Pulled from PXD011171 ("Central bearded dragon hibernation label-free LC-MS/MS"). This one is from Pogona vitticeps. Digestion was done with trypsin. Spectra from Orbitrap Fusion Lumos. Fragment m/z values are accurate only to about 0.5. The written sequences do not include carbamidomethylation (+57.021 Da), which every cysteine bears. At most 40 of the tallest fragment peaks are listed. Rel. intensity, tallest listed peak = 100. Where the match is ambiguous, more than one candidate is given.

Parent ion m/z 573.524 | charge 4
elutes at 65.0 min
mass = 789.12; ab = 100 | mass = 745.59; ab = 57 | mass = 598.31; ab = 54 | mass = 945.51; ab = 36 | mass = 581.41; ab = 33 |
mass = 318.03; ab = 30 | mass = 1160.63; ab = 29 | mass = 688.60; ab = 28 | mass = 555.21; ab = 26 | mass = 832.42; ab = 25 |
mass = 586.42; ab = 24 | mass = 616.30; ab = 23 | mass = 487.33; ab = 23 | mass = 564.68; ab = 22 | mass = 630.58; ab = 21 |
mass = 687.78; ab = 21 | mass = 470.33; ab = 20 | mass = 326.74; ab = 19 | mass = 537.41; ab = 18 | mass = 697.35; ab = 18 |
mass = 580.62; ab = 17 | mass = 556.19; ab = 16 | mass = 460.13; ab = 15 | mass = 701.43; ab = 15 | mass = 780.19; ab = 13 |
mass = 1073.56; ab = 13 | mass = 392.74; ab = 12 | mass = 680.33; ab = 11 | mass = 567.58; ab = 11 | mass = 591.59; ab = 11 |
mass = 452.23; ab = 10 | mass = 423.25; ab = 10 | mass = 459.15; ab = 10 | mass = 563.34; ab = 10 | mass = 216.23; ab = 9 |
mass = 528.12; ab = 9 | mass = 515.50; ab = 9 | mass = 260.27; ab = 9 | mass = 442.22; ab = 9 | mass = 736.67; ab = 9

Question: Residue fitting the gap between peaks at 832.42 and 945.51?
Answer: It works out to 113.09, which fits leucine or isoleucine (L/I) (residue mass 113.08).

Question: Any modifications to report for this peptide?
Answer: Nope.

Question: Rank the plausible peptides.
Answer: EDKDQVSDDVSKLMDYYLK (0.99)

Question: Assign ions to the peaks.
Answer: 260.27 y2, 423.25 y3, 459.15 b8^2 or y11^3, 487.33 b13^3, 537.41 y8^2, 586.42 y4, 598.31 b5-18, 616.30 b5, 630.58 y10^2, 687.78 y11^2, 697.35 b6-18, 701.43 y5, 745.59 y12^2, 789.12 y13^2, 832.42 y6, 945.51 y7, 1073.56 y8, 1160.63 y9

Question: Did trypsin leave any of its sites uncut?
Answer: Missed cleavages: 2; C-terminal to K3 and K12.

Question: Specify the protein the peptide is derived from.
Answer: Secretogranin-2 (SCG2, A0A6J0TRH9), residues 303 to 321.

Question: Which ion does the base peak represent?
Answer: The ion y13^2 accounts for m/z 789.12: the last 13 residues (SDDVSKLMDYYLK), charge 2+.